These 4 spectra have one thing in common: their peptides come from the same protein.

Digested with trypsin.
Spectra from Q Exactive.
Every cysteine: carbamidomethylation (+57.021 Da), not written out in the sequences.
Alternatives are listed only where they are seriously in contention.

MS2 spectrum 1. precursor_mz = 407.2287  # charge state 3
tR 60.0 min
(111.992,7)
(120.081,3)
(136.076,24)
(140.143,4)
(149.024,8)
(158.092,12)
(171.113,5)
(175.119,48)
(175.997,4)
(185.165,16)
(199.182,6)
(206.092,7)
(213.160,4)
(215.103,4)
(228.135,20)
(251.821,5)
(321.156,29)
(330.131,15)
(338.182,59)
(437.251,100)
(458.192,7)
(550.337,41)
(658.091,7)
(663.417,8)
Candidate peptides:
#1 GGIVDDLLVYR, 0.99
Annotation:
136.076  imm. Y
158.092  y1-NH3
171.113  int GI
175.119  y1
185.165  int IV-CO
213.160  int IV
215.103  int VD
228.135  b3
321.156  y2-NH3
330.131  int VDD
338.182  y2
437.251  y3
550.337  y4
663.417  y5

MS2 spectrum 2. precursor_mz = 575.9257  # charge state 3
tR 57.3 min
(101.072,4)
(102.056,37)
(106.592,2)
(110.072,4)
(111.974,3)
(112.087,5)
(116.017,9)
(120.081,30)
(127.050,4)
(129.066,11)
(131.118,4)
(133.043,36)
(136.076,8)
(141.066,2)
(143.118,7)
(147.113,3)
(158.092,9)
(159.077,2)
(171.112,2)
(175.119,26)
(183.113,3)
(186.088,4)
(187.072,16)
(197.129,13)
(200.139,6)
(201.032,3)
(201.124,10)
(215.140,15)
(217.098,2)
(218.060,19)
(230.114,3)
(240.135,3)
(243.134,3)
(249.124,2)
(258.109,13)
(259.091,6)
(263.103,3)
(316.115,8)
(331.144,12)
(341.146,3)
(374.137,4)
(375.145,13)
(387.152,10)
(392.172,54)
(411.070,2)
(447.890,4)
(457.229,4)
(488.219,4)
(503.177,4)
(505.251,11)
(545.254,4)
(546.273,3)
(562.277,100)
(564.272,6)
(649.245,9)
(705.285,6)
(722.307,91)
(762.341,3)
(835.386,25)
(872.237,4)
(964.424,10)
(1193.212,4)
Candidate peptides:
#1 AGEEFDIELCGLGCR, 0.99
Annotation:
101.072  a2
102.056  imm. E
112.087  imm. R-NH3
120.081  imm. F
129.066  b2
133.043  imm. C(cam)
143.118  int GL-CO
158.092  y1-NH3
159.077  int GE-CO
171.112  int GL
175.119  y1
187.072  int GE
215.140  int IE-CO
218.060  int CG
230.114  a3
243.134  int IE
258.109  b3
259.091  int EE
263.103  int FD
316.115  int GEE
331.144  int LCG
375.145  y3-NH3
387.152  b4
392.172  y3
505.251  y4
545.254  y5-NH3
562.277  y5
649.245  b6
705.285  y6-NH3
722.307  y6
762.341  b7
835.386  y7
964.424  y8

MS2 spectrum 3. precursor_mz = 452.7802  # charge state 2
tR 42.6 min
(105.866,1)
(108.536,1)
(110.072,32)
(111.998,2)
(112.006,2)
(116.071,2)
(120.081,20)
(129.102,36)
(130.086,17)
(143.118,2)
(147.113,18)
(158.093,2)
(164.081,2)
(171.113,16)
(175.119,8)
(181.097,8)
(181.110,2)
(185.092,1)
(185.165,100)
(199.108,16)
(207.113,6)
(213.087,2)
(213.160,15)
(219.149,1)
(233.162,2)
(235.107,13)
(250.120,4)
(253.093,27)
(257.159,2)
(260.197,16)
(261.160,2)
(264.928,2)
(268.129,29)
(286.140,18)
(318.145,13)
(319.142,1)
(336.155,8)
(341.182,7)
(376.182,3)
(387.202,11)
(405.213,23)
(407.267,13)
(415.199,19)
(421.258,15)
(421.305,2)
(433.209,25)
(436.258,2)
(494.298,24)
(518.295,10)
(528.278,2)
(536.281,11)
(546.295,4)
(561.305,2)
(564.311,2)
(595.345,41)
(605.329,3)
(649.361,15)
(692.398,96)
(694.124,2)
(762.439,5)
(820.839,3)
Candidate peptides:
#1 IVPTSFLK, 0.99
Annotation:
120.081  imm. F
129.102  y1-H2O
130.086  y1-NH3
147.113  y1
171.113  int PT-CO
181.097  int PT-H2O
185.165  a2
199.108  int PT
207.113  int SF-CO
213.160  b2
235.107  int SF
260.197  y2
261.160  int FL
268.129  int PTS-H2O
286.140  int PTS
318.145  int TSF-H2O
336.155  int TSF
407.267  y3
433.209  int PTSF
494.298  y4
546.295  int PTSFL
595.345  y5
692.398  y6

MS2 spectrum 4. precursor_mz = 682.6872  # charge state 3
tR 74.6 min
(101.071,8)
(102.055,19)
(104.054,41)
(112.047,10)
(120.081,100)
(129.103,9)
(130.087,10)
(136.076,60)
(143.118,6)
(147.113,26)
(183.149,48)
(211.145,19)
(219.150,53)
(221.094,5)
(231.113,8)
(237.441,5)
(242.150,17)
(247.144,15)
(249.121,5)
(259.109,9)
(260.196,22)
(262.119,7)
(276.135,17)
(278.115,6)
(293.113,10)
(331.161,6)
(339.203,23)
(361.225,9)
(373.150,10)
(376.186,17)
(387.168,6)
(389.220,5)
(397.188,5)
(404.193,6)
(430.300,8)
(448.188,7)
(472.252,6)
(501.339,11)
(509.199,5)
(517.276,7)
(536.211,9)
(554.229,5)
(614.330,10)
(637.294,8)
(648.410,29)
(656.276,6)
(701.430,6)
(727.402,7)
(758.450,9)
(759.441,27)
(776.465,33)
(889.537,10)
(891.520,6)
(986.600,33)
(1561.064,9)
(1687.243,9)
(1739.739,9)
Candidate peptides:
#1 FVEFGGYEMPIQFAGIIK, 0.99
Annotation:
101.071  imm. Q
102.055  imm. E
104.054  imm. M
120.081  imm. F
129.103  y1-H2O
130.087  y1-NH3
136.076  imm. Y
147.113  y1
183.149  int PI-CO
211.145  int PI
219.150  a2
221.094  int GY
242.150  int IQ
247.144  b2
260.196  y2
262.119  int FGG
276.135  int QF
278.115  int GGY
293.113  int YE
339.203  int PIQ
376.186  b3
389.220  int IQF
404.193  int QFAG
430.300  y4
501.339  y5
614.330  int PIQFAG
637.294  b6
648.410  y6
759.441  y7-NH3
776.465  y7
889.537  y8
986.600  y9

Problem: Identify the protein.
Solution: aminomethyltransferase (gcvT, S5ZVJ4, Treponema pedis).

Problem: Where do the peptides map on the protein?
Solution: FVEFGGYEMPIQFAGIIK (17-34), GGIVDDLLVYR (91-101), AGEEFDIELCGLGCR (212-226), IVPTSFLK (346-353).

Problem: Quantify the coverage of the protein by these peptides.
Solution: Coverage 15% (52/357 residues).